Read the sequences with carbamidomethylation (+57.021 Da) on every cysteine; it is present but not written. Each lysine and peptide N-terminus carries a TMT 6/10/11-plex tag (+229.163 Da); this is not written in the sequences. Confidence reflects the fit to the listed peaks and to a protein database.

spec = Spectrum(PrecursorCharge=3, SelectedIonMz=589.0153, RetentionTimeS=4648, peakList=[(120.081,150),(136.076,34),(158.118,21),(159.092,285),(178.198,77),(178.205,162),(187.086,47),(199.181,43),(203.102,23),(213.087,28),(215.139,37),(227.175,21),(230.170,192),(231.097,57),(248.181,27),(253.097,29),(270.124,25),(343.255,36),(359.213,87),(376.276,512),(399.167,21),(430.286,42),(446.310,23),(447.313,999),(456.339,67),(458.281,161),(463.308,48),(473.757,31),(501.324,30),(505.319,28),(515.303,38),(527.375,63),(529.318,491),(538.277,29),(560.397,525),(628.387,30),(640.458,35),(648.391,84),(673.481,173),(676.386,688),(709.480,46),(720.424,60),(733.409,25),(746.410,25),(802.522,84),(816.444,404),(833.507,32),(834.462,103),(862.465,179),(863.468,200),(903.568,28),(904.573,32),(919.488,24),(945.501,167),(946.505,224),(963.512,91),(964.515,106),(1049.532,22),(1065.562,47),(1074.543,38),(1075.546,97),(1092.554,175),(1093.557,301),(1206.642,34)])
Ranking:
1) EVAFWTELLAK (0.99)
Modified residues: only the fixed ones | Calculated mass: 1764.0228 Da | Matched intensity: 68% | Bonds covered: 10 of 10 | Precursor neutral mass: 1764.024 Da
Ion assignments: 447.313: y2; 676.386: b4; 560.397: y3; 376.276: y1; 529.318: b3; 159.092: immonium W; 230.170: intact tag; 862.465: b5; 1092.554: b7; 673.481: y4; 945.501: b6-H2O; 458.281: b2; 120.081: immonium F; 964.515: b6 13C; 963.512: b6; 359.213: b1; 648.391: a4; 802.522: y5; 231.097: internal TE; 199.181: internal LL-CO; 430.286: a2; 1074.543: b7-H2O; 904.573: y6 13C; 501.324: a3; 213.087: internal TE-H2O; 903.568: y6; 203.102: internal TE-CO; 227.175: internal LL

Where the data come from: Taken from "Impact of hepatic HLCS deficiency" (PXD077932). The sample was taken from Mus musculus. Conditions of this sample: run type: fraction series; material: liver; genotype: Hlcs floxed; time: 24 h fasted; tmt mix: eGFP-injected control and iCre-injected Hlcs liver knockout; fraction: 11. The peptides come from proteins digested with trypsin. Fragmentation was carried out by HCD, with Orbitrap Fusion Lumos as the instrument.